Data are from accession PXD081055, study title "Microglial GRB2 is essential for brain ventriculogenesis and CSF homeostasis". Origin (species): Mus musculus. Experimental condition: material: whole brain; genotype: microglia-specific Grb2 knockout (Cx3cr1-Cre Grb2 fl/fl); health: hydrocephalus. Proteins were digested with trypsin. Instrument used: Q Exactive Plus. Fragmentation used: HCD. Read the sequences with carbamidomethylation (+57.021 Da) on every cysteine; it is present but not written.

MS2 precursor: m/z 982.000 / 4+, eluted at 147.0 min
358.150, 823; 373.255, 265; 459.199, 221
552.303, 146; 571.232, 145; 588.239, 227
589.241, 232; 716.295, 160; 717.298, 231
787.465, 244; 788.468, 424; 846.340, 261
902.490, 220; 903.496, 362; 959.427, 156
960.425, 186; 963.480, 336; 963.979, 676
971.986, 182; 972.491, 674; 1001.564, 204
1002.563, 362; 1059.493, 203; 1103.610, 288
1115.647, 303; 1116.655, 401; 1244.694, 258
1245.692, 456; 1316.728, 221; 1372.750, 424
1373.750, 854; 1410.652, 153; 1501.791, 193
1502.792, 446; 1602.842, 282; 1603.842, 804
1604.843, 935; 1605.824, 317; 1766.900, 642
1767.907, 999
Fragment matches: 552.303 y11++; 1103.610 y11; 1245.692 y13; 1603.842 y31++; 1605.824 y17
Assignment: QAFTPSSTMMEVFLQEKPPAVATSTAAPPPPSSPLPSK (60%)